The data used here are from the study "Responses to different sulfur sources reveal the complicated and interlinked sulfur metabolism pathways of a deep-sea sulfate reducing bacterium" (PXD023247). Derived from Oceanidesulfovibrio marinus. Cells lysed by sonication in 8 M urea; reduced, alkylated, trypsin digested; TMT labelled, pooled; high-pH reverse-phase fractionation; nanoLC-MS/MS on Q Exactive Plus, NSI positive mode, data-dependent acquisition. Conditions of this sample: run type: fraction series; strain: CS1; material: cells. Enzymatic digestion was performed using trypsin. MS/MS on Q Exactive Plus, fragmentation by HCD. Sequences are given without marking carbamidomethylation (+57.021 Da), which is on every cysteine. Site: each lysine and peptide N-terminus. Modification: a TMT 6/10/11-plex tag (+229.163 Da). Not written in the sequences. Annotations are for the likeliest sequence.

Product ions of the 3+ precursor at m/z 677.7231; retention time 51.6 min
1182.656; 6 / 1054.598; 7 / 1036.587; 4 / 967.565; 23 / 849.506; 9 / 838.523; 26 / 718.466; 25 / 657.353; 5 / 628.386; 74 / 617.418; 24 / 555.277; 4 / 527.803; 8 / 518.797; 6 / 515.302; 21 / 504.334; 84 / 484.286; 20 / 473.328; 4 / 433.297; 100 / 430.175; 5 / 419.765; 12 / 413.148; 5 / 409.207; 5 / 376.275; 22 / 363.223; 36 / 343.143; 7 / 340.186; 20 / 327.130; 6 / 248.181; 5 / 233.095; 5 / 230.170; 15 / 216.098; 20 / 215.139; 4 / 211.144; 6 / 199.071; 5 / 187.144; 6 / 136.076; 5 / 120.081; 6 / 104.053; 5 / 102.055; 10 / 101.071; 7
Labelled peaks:
- Imm-Q, 101.071
- Imm-E, 102.055
- Imm-M, 104.053
- int. TL-CO, 187.144
- int. LP, 211.144
- int. TL, 215.139
- int. SQ, 216.098
- intact tag, 230.170
- int. MT, 233.095
- int. PLE, 340.186
- y1, 376.275
- y2, 433.297
- y3, 504.334
- b3, 515.302
- int. PLESQ, 555.277
- y4, 617.418
- b4, 628.386
- y5, 718.466
- b6, 838.523
- y6, 849.506
- b7, 967.565
- b8-H2O, 1036.587
- b8, 1054.598
- b9, 1182.656
Proposed peptides:
  GLDLPLESQMTLAGK (prob. 99%)
Chemical formula: C84[13C]8H157N19[15N]2O27S
Calculated mass: 2030.1488 Da
Mass error: -0.6 ppm
Explained intensity: 79%
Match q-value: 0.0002
Order not shown by the fragments: G1-D3, P5-L6